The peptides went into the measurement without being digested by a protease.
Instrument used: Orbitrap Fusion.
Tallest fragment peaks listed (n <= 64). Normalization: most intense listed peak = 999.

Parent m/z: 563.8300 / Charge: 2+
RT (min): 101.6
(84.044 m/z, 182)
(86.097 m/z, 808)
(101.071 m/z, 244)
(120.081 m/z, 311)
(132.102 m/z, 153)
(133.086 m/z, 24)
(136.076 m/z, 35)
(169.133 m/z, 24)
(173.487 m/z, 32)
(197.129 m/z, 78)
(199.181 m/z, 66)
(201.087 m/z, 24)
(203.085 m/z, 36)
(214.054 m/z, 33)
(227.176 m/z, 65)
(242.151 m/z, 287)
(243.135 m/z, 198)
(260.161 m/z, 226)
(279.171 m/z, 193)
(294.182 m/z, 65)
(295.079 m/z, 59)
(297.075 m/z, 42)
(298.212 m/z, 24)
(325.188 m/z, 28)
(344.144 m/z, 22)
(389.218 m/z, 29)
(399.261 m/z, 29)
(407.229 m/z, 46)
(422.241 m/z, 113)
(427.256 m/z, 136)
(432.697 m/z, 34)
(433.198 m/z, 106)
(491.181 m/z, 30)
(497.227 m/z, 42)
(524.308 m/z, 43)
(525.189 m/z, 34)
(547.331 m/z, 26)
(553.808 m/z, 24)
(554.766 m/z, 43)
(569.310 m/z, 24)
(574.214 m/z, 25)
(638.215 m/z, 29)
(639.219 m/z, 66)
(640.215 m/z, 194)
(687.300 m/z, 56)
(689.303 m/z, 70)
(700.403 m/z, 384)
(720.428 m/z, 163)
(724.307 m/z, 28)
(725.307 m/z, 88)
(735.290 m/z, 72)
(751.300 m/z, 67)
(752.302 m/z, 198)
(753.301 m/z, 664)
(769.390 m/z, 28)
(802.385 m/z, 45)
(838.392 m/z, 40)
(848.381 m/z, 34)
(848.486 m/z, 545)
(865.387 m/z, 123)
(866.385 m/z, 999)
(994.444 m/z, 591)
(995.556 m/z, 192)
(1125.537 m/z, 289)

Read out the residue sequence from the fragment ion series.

The precursor's neutral mass is 1125.645 Da, given m/z 563.8300 and charge 2+.

The y ions, taken from the C-terminus, build up from water plus a proton (19.018):
y1 132.102: +113.084 = L/I
y2 279.171: +147.069 = F
y3 407.229: +128.058 = Q
y ion 700.403: +293.174 = tentatively H + R, order unknown
Mass difference, last y ion to MH+: 426.25 = a gap of unknown composition

b-ion series, N-terminus onward, starting at 1.007 (a proton):
b2 227.176: +226.169 = possibly L/I + L/I
b3 298.212: +71.036 = A
b4 427.256: +129.044 = E
b5 524.308: +97.052 = P
b7 720.428: +196.120 = tentatively P + V, order unknown
b8 848.486: +128.058 = Q
b9 995.556: +147.070 = F
From the last b ion up to MH+ less water: 113.09 = L/I

These singly charged ions give only part of the sequence: [226.169]AEP[196.120]QFL. L stands for leucine or isoleucine, which have the same mass.

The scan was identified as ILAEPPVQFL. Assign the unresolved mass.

Gap 226.169 -> IL (226.168)
Gap 196.120 -> PV (196.121)
Peptide mass: 1125.643 Da (calculated).

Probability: 0.99
Annotated peaks: 86.097 [imm(L/I)], 848.486 [b8], 700.403 [y6], 120.081 [imm(F)], 101.071 [imm(Q)], 279.171 [y2], 995.556 [b9], 84.044 [imm(E-H2O)], 720.428 [b7], 132.102 [y1], 427.256 [b4], 422.241 [PPVQ internal], 199.181 [a2], 227.176 [b2], 294.182 [PPV internal], 407.229 [y3], 524.308 [b5], 389.218 [y3-H2O], 399.261 [a4], 325.188 [PVQ internal], 569.310 [PPVQF internal], 298.212 [b3]